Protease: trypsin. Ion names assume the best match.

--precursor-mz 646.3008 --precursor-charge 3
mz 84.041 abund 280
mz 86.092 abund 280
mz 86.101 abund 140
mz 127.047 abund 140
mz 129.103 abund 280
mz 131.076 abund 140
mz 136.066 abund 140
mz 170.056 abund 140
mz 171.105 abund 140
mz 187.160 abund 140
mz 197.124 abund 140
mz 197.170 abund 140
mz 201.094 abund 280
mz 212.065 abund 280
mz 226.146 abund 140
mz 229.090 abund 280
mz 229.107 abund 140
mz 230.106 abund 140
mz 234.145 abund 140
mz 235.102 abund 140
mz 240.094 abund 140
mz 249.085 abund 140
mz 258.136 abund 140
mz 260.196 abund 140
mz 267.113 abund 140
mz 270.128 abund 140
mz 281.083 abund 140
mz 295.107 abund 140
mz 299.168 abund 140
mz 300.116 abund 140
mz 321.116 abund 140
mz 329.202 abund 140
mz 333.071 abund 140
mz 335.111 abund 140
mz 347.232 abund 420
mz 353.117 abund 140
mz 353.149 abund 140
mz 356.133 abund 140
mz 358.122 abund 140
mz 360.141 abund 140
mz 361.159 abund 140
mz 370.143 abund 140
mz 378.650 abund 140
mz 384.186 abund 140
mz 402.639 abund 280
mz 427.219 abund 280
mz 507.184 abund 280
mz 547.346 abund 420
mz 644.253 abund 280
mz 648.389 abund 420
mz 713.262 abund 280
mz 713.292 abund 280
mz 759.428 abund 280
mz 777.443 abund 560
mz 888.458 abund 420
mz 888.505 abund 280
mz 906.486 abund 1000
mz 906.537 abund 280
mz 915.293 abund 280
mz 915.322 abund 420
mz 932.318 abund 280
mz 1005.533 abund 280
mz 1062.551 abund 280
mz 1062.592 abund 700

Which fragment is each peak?
y2 +LK at 260.20 | y3 +S at 347.23 | y5 +LS at 547.35 | y6 +T at 648.39 | y7 +E at 777.44 | y8 +E at 906.49 | y9 +V at 1005.53 | y10 +G at 1062.55 | b2 +NN at 229.09 | b6 at 644.25 | b9 +C[Carbamidomethyl]AG at 932.32 | y1-H2O at 129.10 | y7-H2O at 759.43 | y8-H2O at 888.46 | b2-NH3 at 212.07 | b9-NH3 at 915.29 | a2 at 201.09 | int EET at 360.14

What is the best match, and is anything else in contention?
NNWGN[Deamidated]GC[Carbamidomethyl]AGVEETLSSLK
Probability correct: 90%